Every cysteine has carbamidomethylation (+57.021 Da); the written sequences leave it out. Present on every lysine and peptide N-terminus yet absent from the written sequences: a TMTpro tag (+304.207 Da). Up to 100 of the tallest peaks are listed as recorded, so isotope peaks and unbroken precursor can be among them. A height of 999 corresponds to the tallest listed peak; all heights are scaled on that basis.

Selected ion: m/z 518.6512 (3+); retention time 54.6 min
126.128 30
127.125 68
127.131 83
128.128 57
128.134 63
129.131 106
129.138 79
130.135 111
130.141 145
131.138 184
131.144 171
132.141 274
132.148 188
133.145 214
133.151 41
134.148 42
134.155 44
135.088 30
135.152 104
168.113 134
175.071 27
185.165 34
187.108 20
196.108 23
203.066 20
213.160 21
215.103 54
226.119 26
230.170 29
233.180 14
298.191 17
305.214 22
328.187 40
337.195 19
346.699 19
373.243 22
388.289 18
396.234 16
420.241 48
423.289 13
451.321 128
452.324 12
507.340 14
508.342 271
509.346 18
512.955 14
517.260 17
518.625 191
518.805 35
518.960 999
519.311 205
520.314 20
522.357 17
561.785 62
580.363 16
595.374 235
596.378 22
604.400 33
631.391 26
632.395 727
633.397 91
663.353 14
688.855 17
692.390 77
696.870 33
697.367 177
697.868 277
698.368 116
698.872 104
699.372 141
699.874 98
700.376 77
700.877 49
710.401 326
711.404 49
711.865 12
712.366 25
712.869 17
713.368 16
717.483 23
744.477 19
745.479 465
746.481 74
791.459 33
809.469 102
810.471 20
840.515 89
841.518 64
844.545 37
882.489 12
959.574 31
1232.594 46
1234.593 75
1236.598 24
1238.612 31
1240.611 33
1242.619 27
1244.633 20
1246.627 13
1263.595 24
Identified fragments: 451.321 is y(1) +K | 508.342 is y(2) +G | 595.374 is y(3) +S | 298.191 is y(3)++ | 710.401 is y(4) +D | 809.469 is y(5) +V | 420.241 is b(1) +D | 632.395 is b(3) +VI | 745.479 is b(4) +I | 844.545 is b(5) +V | 959.574 is b(6) +D | 692.390 is y(4)-H2O | 346.699 is y(4)-H2O++ | 791.459 is y(5)-H2O | 396.234 is y(5)-H2O++ | 604.400 is a(3) | 717.483 is a(4) | 175.071 is internal-DS-CO | 185.165 is internal-VI-CO | 187.108 is internal-VD-CO | 203.066 is internal-DS | 213.160 is internal-VI | 215.103 is internal-VD | 328.187 is internal-IVD | 305.214 is whole tag | 126.128 is tag reporter | 127.125 is tag reporter | 127.131 is tag reporter | 128.128 is tag reporter | 128.134 is tag reporter | 129.131 is tag reporter | 129.138 is tag reporter | 130.135 is tag reporter | 130.141 is tag reporter | 131.138 is tag reporter | 131.144 is tag reporter | 132.141 is tag reporter | 132.148 is tag reporter | 133.145 is tag reporter | 133.151 is tag reporter | 134.148 is tag reporter | 134.155 is tag reporter | 135.152 is tag reporter | 452.324 is y(1) 13C | 509.346 is y(2) 13C | 596.378 is y(3) 13C | 633.397 is b(3) 13C | 711.404 is y(4) 13C | 746.481 is b(4) 13C | 810.471 is y(5) 13C
Candidates:
1. DVIIVDSGK, very strong
Monoisotopic mass: 1552.9322 Da | Bond coverage: 7 of 8 | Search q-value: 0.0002 | Organism: Mus musculus | Precursor neutral mass: 1552.932 Da | Order not shown by the fragments: V2-I3

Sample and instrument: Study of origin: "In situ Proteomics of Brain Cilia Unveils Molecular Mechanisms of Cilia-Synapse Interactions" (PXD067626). Sample from Mus musculus. Protease: trypsin. Fragmentation mode: HCD.